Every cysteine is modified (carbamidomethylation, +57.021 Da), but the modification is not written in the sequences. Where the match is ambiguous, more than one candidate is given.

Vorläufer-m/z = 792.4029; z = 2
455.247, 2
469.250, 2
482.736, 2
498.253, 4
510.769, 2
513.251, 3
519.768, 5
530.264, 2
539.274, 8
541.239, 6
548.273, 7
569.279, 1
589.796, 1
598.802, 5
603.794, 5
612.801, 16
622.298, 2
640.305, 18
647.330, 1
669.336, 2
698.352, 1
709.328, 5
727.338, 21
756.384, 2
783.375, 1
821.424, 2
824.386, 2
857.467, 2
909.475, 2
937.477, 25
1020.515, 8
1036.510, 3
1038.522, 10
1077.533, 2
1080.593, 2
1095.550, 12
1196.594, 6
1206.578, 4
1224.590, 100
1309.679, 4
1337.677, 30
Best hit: STSQHVSPITGEILN(deam) [very high, 98%]
Formula: C67H110N18O26; Theoretical neutral mass: 1582.7839 Da; Error: +4.7 ppm; Bonds covered: 10 of 14; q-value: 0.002; Observed mass: 1582.791 Da
Fragment assignments: 469.250 b9(2+) | 510.769 b10-18(2+) | 519.768 b10(2+) | 539.274 b11-18(2+) | 541.239 b5 | 548.273 b11(2+) | 603.794 b12-18(2+) | 612.801 b12(2+) | 622.298 b6-18 | 640.305 b6 | 647.330 y6 | 669.336 b13(2+) | 698.352 y13(2+) | 709.328 b7-18 | 727.338 b7 | 824.386 b8 | 857.467 y8 | 937.477 b9 | 1020.515 b10-18 | 1038.522 b10 | 1077.533 b11-18 | 1095.550 b11 | 1196.594 a12 | 1206.578 b12-18 | 1224.590 b12 | 1309.679 a13 | 1337.677 b13

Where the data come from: The sample was obtained from Arabidopsis thaliana. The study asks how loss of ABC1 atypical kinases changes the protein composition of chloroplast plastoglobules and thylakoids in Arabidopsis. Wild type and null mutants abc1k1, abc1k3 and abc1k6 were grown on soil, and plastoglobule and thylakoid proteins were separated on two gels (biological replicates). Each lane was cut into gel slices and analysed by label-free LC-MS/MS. Sample details: strain: Col-0; time: 2.5 weeks growth; medium: soil, 16 hour photoperiod. The proteins were cleaved with trypsin. Which instrument? Q Exactive.